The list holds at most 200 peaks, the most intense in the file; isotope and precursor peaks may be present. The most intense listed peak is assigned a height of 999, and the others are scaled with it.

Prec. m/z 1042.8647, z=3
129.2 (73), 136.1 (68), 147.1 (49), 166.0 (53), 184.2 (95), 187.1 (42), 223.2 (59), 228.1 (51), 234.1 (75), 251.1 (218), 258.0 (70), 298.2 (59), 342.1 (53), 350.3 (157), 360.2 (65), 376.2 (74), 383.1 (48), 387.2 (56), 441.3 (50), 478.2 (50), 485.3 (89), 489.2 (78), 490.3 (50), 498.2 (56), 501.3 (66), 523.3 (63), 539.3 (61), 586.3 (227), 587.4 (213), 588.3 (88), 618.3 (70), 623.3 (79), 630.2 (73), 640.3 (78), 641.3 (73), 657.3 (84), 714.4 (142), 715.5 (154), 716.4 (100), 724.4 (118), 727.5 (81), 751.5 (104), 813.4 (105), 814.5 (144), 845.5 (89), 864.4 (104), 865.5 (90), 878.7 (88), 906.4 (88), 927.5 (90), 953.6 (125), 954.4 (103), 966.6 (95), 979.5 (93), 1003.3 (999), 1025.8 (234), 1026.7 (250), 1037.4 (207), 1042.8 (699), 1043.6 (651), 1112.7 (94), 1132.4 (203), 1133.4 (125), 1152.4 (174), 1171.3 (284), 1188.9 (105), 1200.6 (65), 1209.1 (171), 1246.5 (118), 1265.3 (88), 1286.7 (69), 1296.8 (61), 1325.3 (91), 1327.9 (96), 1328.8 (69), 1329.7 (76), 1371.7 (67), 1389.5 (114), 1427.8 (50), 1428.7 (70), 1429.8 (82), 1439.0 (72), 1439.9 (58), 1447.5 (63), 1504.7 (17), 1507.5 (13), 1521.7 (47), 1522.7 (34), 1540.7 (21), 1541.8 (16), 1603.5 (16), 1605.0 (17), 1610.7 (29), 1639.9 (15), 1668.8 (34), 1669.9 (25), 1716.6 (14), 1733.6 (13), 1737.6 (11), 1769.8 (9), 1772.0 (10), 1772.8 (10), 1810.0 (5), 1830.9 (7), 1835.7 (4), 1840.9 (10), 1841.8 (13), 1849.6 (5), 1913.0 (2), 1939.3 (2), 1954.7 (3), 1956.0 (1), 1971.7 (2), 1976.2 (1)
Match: IHVQGTDLPDPIATFQQLDQEYKINSR
Confidence: 0.99
Modifications: none
Elemental formula: C138H216N38O45
Monoisotopic mass: 3125.5782 Da
Precursor mass error: -1.9 ppm
Matched intensity: 24%
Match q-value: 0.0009
Organism: Homo sapiens
Fragment annotation:
y4 489.2
y8 1037.4
y9 1152.4
y12 1521.7
y13 1668.8
y14 1769.8
y15 1840.9
y17(2+) 1025.8
y19(2+) 1132.4
y20(2+) 1188.9
y22(2+) 1296.8
y23(2+) 1325.3
y24(2+) 1389.5
y25(2+) 1439.0
b2 251.1
b3 350.3
b4 478.2
b7 751.5
b8 864.4
b12 1286.7
y25-H2O(2+) 1429.8
b6-H2O 618.3
a2 223.2
y21(2+) or b22-H2O(2+) 1246.5
imm Y 136.1
y12 M+1 1522.7
y13 M+1 1669.9
y15 M+1 1841.8

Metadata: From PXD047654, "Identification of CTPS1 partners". Biological source: Homo sapiens. Sample details: strain: HEK293T; material: cells; extract: GFP-Trap immunoprecipitate, on-bead tryptic digest. The enzyme used for digestion was trypsin. Instrument: Orbitrap Fusion, HCD. The fragment scans are low resolution (about ±0.5 m/z).